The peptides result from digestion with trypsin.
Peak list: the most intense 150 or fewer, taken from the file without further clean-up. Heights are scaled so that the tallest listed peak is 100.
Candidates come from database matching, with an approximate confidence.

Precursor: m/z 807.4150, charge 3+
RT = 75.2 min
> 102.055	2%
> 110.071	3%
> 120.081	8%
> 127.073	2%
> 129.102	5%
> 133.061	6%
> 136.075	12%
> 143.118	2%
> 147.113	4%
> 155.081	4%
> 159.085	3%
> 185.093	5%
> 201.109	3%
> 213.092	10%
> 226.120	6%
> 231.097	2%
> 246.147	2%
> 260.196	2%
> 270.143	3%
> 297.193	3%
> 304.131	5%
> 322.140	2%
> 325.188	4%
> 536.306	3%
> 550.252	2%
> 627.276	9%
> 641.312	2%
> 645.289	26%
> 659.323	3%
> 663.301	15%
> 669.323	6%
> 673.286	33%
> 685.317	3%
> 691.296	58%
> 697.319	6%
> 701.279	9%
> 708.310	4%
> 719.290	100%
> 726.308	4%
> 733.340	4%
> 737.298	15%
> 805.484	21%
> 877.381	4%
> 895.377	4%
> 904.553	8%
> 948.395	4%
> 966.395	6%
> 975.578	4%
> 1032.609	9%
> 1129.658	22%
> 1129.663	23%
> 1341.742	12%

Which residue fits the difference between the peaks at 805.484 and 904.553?
Difference 99.069, in line with valine (V) (residue mass 99.068).

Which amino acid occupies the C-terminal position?
K, that is, lysine.

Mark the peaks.
y1 +K at 147.11; y2 +L at 260.20; y4 +EF at 536.31; y7 +GLV at 805.48; y8 +V at 904.55; y9 +A at 975.58; y10 +G at 1032.61; y11 +P at 1129.66; y13 +PD at 1341.74; b3 +ASY at 322.14; b5 +VE at 550.25; b8 +DTE at 895.38; b9 +A at 966.40; y1-H2O at 129.10; b3-H2O at 304.13; b9-H2O at 948.40; PGA internal at 226.12; PGAV internal at 325.19; immonium E at 102.06; immonium F at 120.08; immonium Y at 136.08

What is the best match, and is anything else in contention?
* ASYVEDTEAIPDPGAVGLVEFLK (0.99)